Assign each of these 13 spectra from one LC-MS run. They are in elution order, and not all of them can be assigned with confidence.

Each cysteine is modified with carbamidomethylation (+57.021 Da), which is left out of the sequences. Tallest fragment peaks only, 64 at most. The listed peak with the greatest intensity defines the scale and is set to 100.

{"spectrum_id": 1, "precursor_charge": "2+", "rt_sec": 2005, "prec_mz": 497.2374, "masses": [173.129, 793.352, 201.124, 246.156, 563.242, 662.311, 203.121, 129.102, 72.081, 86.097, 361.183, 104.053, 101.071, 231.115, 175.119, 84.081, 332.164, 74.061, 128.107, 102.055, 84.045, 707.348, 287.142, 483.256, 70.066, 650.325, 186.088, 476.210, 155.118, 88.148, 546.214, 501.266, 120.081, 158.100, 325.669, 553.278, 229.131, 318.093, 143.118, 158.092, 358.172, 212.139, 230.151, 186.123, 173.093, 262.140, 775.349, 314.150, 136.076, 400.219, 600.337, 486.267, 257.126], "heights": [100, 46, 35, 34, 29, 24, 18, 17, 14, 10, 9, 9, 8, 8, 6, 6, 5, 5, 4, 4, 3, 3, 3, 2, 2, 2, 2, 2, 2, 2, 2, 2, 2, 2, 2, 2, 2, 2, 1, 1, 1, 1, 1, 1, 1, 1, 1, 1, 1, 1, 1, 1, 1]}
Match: TVMVSDDAR
Certainty: very high
Monoisotopic mass: 992.4597 Da; Share of listed intensity explained: 79%; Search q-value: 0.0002; Protein: Alpha-glucosidase (susB, D8DXY7); Protein positions: 276-284; Taxon: Segatella baroniae
Explained peaks: a2 (173.129), y7 (793.352), b2 (201.124), y2 (246.156), y5 (563.242), y6 (662.311), int VM-28 (203.121), immonium V (72.081), y3 (361.183), immonium M (104.053), int VM (231.115), y1 (175.119), b3 (332.164), a1 (74.061), y4 (476.210), y5-17 (546.214), y2-17 (229.131), int SDD (318.093), y1-17 (158.092), y7-18 (775.349), b3-18 (314.150)

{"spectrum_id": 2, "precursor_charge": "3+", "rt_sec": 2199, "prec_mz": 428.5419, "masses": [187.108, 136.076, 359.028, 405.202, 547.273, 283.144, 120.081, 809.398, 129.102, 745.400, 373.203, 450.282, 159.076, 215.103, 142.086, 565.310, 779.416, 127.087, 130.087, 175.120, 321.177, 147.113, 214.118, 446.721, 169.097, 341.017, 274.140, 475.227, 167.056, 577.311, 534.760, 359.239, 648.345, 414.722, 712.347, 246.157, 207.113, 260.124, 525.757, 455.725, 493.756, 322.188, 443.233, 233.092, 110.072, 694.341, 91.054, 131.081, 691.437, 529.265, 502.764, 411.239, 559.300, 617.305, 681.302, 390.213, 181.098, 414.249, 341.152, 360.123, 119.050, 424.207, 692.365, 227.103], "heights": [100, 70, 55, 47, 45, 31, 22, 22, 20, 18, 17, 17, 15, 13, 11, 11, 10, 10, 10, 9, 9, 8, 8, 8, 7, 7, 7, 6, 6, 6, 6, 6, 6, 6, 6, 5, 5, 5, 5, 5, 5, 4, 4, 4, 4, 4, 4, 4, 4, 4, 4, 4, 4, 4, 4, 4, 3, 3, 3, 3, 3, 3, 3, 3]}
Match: DVTGTPM(+15.99)DFRK picked at isotope +1
Certainty: high
Monoisotopic mass: 1281.6023 Da; Share of listed intensity explained: 47%
Explained peaks: a2 (187.108), y6^2 (405.202), immonium F (120.081), y6 (809.398), y1-18 (129.102), y6-64 (745.400), y6-64^2 (373.203), y3 (450.282), b2 (215.103), y4 (565.310), y1-17 (130.087), y1 (147.113), y7-18^2 (446.721), y8-18^2 (475.227), y9^2 (534.760), y5-64 (648.345), y5 (712.347), int TGT (260.124), y9-18^2 (525.757), y7^2 (455.725), y9-64^2 (502.764), int PM(+15.99)D (360.123)

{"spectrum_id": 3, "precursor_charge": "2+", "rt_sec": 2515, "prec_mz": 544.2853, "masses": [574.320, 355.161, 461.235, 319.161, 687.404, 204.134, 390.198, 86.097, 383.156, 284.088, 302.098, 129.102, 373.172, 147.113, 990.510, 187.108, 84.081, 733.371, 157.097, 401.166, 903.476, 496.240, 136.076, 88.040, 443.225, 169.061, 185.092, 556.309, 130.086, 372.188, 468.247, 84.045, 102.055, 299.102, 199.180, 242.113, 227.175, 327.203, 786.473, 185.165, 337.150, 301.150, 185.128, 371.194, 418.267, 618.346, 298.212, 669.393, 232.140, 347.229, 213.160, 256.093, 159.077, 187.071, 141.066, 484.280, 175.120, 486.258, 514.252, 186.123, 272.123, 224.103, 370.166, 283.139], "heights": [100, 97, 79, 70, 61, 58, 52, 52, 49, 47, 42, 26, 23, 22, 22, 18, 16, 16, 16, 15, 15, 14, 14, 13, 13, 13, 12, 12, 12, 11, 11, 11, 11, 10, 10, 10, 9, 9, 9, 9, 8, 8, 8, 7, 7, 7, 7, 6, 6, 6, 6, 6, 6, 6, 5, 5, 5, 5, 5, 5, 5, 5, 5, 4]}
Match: EGDVIIAADGK
Certainty: very high
Monoisotopic mass: 1086.5557 Da; Share of listed intensity explained: 76%; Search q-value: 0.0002; Protein: Probable periplasmic serine endoprotease DegP-like (htrA, D8DWJ3); Protein positions: 334-344; Taxon: Segatella baroniae
Explained peaks: y6 (574.320), y5 (461.235), y3 (319.161), y7 (687.404), y2 (204.134), y4 (390.198), immonium L/I (86.097), b4-18 (383.156), b3-18 (284.088), b3 (302.098), y1-18 (129.102), y4-17 (373.172), y1 (147.113), y2-17 (187.108), immonium K-17 (84.081), b4 (401.166), b5-18 (496.240), immonium D (88.040), y5-18 (443.225), b2-18 (169.061), y6-18 (556.309), y1-17 (130.086), y4-18 (372.188), immonium E-18 (84.045), a1 (102.055), int II-28 (199.180), int II (227.175), y8 (786.473), int VI-28 (185.165), y3-18 (301.150), int IA (185.128), int IAAD (371.194), int IIA (298.212), y7-18 (669.393), int VI (213.160), a2 (159.077), b2 (187.071), a5 (486.258), b5 (514.252), y2-18 (186.123), int GDV (272.123)

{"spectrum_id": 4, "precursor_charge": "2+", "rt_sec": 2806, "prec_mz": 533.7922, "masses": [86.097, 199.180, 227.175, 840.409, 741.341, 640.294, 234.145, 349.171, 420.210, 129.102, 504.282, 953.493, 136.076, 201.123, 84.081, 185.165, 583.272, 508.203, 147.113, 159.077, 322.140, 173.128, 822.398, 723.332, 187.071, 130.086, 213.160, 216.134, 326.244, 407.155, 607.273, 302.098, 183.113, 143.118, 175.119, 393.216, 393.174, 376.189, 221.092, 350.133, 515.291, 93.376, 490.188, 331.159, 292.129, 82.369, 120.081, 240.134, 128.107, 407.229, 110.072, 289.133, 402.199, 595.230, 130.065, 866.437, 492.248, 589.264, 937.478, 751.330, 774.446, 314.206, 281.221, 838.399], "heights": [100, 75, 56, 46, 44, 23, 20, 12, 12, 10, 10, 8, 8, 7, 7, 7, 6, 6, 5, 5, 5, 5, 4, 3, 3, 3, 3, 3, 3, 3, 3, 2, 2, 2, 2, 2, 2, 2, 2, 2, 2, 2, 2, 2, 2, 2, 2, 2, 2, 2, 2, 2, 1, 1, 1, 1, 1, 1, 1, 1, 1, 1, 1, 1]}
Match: ILVTGYADSK
Certainty: very high
Monoisotopic mass: 1065.5706 Da; Share of listed intensity explained: 89%; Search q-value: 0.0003; Protein: Putative immunoreactive 42kD antigen PG33 (PBR_2058, D8DWM4); Protein positions: 316-325; Taxon: Segatella baroniae
Explained peaks: immonium L/I (86.097), a2 (199.180), b2 (227.175), y8 (840.409), y7 (741.341), y6 (640.294), y2 (234.145), y3 (349.171), y4 (420.210), y1-18 (129.102), y9 (953.493), immonium Y (136.076), int VT (201.123), immonium K-17 (84.081), int LV-28 (185.165), y5 (583.272), y1 (147.113), int TG (159.077), int TGY (322.140), int VT-28 (173.128), y8-18 (822.398), y7-18 (723.332), int AD (187.071), y1-17 (130.086), int LV (213.160), y2-18 (216.134), b3 (326.244), int GYAD (407.155), int VT-18 (183.113), int TGYA (393.174), int GY (221.092), int YAD (350.133), y3-18 (331.159), int GYA (292.129), y4-18 (402.199), int LVT (314.206)

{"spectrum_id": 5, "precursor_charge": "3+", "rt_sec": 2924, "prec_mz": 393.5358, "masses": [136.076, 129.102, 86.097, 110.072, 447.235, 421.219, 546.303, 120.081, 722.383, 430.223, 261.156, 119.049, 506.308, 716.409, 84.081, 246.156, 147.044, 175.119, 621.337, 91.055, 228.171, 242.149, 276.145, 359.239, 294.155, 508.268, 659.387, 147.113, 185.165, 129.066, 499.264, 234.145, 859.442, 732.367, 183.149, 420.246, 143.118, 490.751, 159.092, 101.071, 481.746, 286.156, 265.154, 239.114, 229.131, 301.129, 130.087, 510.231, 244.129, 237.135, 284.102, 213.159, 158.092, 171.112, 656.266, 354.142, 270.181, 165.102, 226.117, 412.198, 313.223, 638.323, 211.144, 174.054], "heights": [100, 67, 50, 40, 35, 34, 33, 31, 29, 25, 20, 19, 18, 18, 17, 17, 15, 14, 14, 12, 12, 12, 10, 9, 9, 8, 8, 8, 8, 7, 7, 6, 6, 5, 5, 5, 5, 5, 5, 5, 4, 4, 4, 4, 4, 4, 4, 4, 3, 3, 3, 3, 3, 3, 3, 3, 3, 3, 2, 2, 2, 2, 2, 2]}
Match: YGVHTDFIAR
Certainty: very high
Monoisotopic mass: 1177.5880 Da; Share of listed intensity explained: 52%; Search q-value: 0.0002; Protein: 2-dehydro-3-deoxygluconokinase (PBR_1316, D8DWR0); Protein positions: 72-81; Taxon: Segatella baroniae
Explained peaks: immonium Y (136.076), immonium L/I (86.097), immonium H (110.072), y7-18^2 (421.219), immonium F (120.081), y6 (722.383), y7^2 (430.223), y4 (506.308), y2 (246.156), y1 (175.119), y5 (621.337), y3 (359.239), int GVH (294.155), y9^2 (508.268), y9-18^2 (499.264), y7 (859.442), int HT (239.114), y2-17 (229.131), int VH (237.135), y1-17 (158.092), int HTD (354.142)
Likely also present: AGLVWNK (2+), giving b2 (129.066), y1 (147.113), b3 (242.149), y2 (261.156), y3 (447.235), y4 (546.303), y5 (659.387), y6 (716.409)

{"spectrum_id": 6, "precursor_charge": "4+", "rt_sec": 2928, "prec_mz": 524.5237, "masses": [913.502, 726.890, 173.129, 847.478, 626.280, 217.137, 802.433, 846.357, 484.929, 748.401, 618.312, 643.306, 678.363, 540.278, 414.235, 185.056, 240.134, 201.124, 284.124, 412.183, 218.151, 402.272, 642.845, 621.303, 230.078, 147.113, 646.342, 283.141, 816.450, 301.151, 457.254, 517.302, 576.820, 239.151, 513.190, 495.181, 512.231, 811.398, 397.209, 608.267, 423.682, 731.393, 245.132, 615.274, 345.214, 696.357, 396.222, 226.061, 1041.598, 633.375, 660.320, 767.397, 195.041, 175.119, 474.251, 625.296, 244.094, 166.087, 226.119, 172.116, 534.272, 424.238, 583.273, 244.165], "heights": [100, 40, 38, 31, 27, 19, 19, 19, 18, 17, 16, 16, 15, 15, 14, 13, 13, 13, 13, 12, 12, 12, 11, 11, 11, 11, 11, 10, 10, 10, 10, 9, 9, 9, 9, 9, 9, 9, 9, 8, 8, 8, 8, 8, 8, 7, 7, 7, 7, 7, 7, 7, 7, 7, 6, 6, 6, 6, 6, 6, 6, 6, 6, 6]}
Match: DNGDKIPADQKPGIEDALAK
Certainty: very high
Monoisotopic mass: 2094.0593 Da; Share of listed intensity explained: 59%; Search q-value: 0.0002; Protein: Chaperone protein DnaK (dnaK, D8DYF6); Protein positions: 547-566; Taxon: Segatella baroniae
Explained peaks: y9 (913.502), y14^2 (726.890), y16^2 (847.478), b6-17 (626.280), y14^3 (484.929), b6 (643.306), y13^2 (678.363), int PADQK (540.278), int GDKI (414.235), y2-17 (201.124), int PAD (284.124), int PADQ (412.183), y2 (218.151), y4 (402.272), y12^2 (642.845), b2 (230.078), y1 (147.113), y6 (646.342), y8 (816.450), int GDK (301.151), y9^2 (457.254), y5 (517.302), y11-17^2 (576.820), b5-17 (513.190), b8 (811.398), int IPAD (397.209), y10 (1041.598), b13-17^2 (660.320), b6-18 (625.296), int DQ (244.094), b11-17^2 (583.273)
Likely also present: MLALDGTPTK (2+), giving b2 (245.132), y3 (345.214), y6 (618.312), y7 (731.393), y8 (802.433)

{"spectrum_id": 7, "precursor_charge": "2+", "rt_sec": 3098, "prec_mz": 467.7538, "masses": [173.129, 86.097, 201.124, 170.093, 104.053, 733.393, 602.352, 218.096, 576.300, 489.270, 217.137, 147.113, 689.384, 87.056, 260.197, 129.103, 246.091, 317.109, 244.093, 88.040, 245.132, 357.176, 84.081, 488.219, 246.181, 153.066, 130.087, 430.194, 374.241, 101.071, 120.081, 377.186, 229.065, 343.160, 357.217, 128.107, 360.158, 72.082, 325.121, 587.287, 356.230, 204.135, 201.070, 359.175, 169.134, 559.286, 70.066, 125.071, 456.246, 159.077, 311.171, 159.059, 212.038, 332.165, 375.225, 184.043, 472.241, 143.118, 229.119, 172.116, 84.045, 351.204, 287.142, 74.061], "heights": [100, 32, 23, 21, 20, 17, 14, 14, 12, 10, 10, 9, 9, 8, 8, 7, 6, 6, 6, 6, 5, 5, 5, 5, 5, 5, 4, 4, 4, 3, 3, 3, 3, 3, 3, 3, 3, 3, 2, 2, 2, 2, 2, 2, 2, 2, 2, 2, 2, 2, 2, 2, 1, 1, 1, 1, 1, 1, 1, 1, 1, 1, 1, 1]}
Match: QGGIEVFGK
Certainty: low
Also possible: ISMPMQVK picked at isotope +1 - very low
The fragments do not clearly separate these candidates.
Explained peaks (best match): immonium L/I (86.097), y1 (147.113), y1-18 (129.103), immonium K-17 (84.081), y1-17 (130.087), a1 (101.071), immonium F (120.081), immonium V (72.082), y2 (204.135), immonium E-18 (84.045), y3 (351.204)
Likely also present: SLMLDQVK (2+), giving b2 (201.124), y2 (246.181), b3 (332.165), y3 (374.241), y4 (489.270), y5 (602.352), y6 (733.393)

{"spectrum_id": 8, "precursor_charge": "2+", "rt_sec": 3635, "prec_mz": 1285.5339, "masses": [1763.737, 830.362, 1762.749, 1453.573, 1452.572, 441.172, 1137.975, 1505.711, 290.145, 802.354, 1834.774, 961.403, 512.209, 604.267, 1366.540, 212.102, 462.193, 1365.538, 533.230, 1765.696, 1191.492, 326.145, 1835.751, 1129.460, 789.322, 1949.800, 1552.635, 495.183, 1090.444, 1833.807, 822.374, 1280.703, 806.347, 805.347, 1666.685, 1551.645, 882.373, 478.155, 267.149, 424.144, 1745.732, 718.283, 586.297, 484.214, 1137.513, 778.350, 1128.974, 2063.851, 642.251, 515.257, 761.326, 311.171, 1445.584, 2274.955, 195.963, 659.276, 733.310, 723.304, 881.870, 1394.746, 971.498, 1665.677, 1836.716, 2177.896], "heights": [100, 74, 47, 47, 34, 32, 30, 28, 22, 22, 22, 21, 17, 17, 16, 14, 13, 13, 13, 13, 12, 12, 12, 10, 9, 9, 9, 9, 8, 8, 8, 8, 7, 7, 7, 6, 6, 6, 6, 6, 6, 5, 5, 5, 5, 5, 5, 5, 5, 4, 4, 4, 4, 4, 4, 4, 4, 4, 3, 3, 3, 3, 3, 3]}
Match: FFPNNDAP(+15.99)NVSCTEMPEAAGDDR
Certainty: very high
Monoisotopic mass: 2569.0486 Da; Share of listed intensity explained: 36%; Protein: Outer membrane protein (PBR_0331, D8DXY2); Protein positions: 346-368; Taxon: Segatella baroniae
Explained peaks: y8 (830.362), int PNND (441.172), y2 (290.145), y9 (961.403), int PNNDA (512.209), y6 (604.267), y4 (462.193), y5 (533.230), y11 (1191.492), int PNN (326.145), y17 (1835.751), y21-18^2 (1129.460), b7-17 (789.322), y10 (1090.444), b7 (806.347), int SCTE (478.155), a2 (267.149), b6-17 (718.283), a7 (778.350), y7 (733.310)

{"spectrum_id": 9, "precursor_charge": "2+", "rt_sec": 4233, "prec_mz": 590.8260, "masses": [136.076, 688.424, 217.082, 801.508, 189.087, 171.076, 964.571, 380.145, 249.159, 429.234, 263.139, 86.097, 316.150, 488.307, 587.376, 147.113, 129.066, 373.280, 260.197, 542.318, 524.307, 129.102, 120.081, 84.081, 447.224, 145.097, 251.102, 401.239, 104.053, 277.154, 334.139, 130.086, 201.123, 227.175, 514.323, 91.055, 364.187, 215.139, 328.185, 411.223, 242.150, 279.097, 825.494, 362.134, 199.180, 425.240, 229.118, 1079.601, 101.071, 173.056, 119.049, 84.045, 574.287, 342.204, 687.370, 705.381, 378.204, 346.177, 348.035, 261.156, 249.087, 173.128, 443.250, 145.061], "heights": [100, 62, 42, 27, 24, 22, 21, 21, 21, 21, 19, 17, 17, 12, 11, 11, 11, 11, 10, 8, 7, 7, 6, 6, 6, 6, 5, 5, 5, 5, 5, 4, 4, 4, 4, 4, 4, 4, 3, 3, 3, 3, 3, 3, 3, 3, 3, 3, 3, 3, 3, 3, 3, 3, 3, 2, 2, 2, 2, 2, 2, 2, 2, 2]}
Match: TDYITVDLLK
Certainty: very high
Monoisotopic mass: 1179.6387 Da; Share of listed intensity explained: 76%; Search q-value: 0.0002; Protein: Peptidase, M16 family (PBR_1208, D8DZ96); Protein positions: 475-484; Taxon: Segatella baroniae
Explained peaks: immonium Y (136.076), y6 (688.424), b2 (217.082), y7 (801.508), a2 (189.087), y8 (964.571), b3 (380.145), int YI-28 (249.159), int ITVD (429.234), immonium L/I (86.097), int TVD (316.150), y4 (488.307), y5 (587.376), y1 (147.113), y3 (373.280), y2 (260.197), y1-18 (129.102), immonium K-17 (84.081), int DY-28 (251.102), int YI (277.154), y1-17 (130.086), int TV (201.123), int LL (227.175), int IT (215.139), int VDL (328.185), int DY (279.097), b3-18 (362.134), int LL-28 (199.180), int DL (229.118), y9 (1079.601), int DLL (342.204), int YIT (378.204), int TV-28 (173.128)

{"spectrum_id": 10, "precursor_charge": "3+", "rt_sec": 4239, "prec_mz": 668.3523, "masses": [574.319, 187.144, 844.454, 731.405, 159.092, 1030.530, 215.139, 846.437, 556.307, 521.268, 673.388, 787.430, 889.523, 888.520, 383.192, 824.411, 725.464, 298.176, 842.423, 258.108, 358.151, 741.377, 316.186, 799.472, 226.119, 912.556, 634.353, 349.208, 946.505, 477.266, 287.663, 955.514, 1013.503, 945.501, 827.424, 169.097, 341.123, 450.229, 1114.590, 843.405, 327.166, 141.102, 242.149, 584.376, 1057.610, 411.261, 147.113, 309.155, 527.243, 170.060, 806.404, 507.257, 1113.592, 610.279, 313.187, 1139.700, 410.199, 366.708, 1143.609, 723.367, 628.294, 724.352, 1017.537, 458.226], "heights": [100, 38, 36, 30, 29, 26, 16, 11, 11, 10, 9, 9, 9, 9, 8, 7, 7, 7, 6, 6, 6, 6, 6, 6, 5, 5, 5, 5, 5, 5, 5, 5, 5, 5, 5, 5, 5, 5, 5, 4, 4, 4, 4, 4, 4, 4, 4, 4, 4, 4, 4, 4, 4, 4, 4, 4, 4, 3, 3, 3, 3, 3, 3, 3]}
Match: TLTIENSTIWGNVPGATTK
Certainty: very high
Monoisotopic mass: 2002.0371 Da; Share of listed intensity explained: 64%; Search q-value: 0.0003; Protein: Putative lipoprotein (PBR_1569, D8DU09); Protein positions: 198-216; Taxon: Segatella baroniae
Explained peaks: y6 (574.319), a2 (187.144), y9 (844.454), immonium W (159.092), y10 (1030.530), b2 (215.139), y6-18 (556.307), y7 (673.388), y8 (787.430), b3-18 (298.176), b8-18 (842.423), int WGN (358.151), b7-18 (741.377), b3 (316.186), int PGA (226.119), y3 (349.208), y5 (477.266), y6^2 (287.663), b9-18 (955.514), y10-17 (1013.503), y9-17 (827.424), b8-17 (843.405), int PGAT (327.166), b4-18 (411.261), y1 (147.113), y10-17^2 (507.257), y11 (1143.609), y14^2 (723.367), int TIEN (458.226)

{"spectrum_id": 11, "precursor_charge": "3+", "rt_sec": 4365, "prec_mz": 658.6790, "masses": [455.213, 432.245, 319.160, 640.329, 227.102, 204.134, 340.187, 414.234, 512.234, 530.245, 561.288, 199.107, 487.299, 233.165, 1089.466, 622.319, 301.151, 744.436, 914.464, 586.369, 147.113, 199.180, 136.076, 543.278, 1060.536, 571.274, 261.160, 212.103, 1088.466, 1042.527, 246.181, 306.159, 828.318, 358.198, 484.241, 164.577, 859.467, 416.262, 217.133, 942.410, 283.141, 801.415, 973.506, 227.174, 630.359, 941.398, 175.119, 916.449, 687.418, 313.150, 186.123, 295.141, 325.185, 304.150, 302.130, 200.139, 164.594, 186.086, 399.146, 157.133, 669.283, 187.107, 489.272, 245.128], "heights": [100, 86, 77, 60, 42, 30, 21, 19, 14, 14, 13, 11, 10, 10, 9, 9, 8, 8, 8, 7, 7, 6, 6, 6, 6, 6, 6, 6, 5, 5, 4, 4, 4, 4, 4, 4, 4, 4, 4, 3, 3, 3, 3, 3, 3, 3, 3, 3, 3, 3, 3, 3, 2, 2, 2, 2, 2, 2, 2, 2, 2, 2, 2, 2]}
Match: LFLDPNTLSNDGTVALQR
Certainty: high
Monoisotopic mass: 1973.0218 Da; Share of listed intensity explained: 10%; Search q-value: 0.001; Protein: prolyl oligopeptidase (pep, D8DUI0); Protein positions: 133-150; Taxon: Segatella baroniae
Explained peaks: y4 (487.299), a2 (233.165), y7 (744.436), y5 (586.369), y10 (1060.536), b2 (261.160), y10-18 (1042.527), y8 (859.467), y3 (416.262), b7 (801.415), y9 (973.506), y1 (175.119), y6 (687.418), b4 (489.272)

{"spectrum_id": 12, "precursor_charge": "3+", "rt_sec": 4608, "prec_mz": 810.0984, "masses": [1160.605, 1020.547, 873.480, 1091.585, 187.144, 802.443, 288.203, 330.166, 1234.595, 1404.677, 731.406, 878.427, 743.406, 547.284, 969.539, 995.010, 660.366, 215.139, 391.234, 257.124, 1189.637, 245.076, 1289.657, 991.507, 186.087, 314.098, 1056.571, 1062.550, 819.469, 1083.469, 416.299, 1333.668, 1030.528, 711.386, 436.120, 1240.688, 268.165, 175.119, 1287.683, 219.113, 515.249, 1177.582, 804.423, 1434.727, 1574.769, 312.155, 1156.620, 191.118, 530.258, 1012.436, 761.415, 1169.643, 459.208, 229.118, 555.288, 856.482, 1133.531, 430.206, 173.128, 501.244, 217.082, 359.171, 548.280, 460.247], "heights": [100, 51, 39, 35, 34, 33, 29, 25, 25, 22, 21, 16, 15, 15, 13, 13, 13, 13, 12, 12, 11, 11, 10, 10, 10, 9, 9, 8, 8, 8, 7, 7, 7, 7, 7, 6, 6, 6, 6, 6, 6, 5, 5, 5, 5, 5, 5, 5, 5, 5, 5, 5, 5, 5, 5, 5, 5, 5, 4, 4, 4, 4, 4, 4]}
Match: QGQQIYTQQIALSPALLEAAER
Certainty: high
Monoisotopic mass: 2427.2758 Da; Share of listed intensity explained: 7%; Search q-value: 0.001; Protein: beta-galactosidase (PBR_1222, D8DV22); Protein positions: 764-785; Taxon: Segatella baroniae
Explained peaks: y9 (969.539), b2 (186.087), y10 (1056.571), y12 (1240.688), y1 (175.119), p-17^3 (804.423), y11 (1169.643), b5 (555.288)

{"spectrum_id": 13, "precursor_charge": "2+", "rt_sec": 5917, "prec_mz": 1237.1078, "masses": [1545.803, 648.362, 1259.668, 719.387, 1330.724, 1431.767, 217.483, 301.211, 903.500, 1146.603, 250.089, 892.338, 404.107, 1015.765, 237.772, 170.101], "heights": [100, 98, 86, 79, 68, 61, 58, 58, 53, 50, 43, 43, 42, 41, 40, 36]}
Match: NYSGYETLNTALNEAIASLETAK
Certainty: high
Monoisotopic mass: 2472.2020 Da; Share of listed intensity explained: 62%; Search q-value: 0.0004; Protein: Putative lipoprotein (PBR_0668, D8DZR1); Protein positions: 370-392; Taxon: Segatella baroniae
Explained peaks: y15 (1545.803), y6 (648.362), y12 (1259.668), y7 (719.387), y13 (1330.724), y14 (1431.767), y9 (903.500), y11 (1146.603)

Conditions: The sample was obtained from Segatella baroniae B14. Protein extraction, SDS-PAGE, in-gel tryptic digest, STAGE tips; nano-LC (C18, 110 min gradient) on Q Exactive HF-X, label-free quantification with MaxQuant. The sample: strain: B14; material: cells; medium: M2-B. The digesting enzyme was trypsin. The technique used to fragment the peptides was HCD.